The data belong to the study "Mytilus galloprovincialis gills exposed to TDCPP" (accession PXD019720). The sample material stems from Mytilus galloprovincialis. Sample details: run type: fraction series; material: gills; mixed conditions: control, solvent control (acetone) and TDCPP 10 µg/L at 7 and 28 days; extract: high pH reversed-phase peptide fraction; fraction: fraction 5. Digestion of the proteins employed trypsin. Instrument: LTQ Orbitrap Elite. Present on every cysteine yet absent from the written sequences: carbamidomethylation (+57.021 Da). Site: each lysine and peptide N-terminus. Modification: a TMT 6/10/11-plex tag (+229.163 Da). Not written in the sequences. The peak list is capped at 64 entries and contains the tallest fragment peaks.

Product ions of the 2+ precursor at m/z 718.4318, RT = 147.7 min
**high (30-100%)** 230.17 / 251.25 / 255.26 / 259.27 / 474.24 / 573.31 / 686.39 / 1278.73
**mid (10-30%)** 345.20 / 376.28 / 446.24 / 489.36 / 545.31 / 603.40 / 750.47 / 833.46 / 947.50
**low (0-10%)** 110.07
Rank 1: DEVLFNIK (almost certain, 99%)
Molecular formula: C61[13C]8H112N12[15N]2O18 | Theoretical neutral mass: 1434.8488 Da | Precursor mass error: +0.2 ppm | Bonds covered: 7 of 7 | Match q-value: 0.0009 | From protein: Uncharacterized protein (MGAL_10B011262, A0A8B6BQZ3) | Position in protein: 85-92 | Precursor neutral mass: 1434.849 Da | Order not fixed by the main ion series: none
Labelled peaks:
  230.17 intact tag
  474.24 b2+
  686.39 b4+
  573.31 b3+
  376.28 y1+
  947.50 b6+
  750.47 y4+
  833.46 b5+
  345.20 b1+
  603.40 y3+
  545.31 a3+
  446.24 a2+
  489.36 y2+